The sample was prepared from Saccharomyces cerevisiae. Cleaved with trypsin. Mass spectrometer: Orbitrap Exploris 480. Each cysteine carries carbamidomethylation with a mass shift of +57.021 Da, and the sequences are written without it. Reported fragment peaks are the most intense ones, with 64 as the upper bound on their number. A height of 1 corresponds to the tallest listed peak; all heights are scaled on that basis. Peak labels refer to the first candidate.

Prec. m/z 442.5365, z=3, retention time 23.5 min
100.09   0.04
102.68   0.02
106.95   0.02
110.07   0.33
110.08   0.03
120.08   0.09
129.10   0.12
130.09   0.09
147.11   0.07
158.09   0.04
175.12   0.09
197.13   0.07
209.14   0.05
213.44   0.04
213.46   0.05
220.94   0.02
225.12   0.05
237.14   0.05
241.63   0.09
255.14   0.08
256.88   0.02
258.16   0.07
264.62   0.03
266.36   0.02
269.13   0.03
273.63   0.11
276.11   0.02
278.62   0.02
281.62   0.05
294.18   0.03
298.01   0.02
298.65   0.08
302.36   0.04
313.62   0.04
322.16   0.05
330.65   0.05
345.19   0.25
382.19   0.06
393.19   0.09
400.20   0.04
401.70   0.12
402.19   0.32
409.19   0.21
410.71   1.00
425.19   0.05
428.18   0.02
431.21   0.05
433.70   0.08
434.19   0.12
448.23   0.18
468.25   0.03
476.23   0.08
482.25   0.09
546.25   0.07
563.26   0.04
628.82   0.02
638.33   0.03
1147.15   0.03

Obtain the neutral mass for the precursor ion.
The value is 1324.588 Da, the product of (m/z − 1.00728) and 3.

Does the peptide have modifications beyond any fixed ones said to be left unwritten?
Yes, it has oxidation on M7.

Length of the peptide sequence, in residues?
It has 11 residues.

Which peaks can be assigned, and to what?
H immonium (110.07) | F immonium (120.08) | y1-H2O (129.10) | y1-NH3 (130.09) | y1 (147.11) | a2 (209.14) | b2 (237.14) | b4²⁺ (269.13) | y2 (294.18) | b3-H2O (382.19) | b3 (400.20) | y4 (468.25)

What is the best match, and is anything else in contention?
1) HVYHSSM[Oxidation]SSFK, 99%

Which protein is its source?
Sterol O-acyltransferase 2 (ARE2, P53629), residues 551 to 561.

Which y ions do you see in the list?
y1, y2 and y4.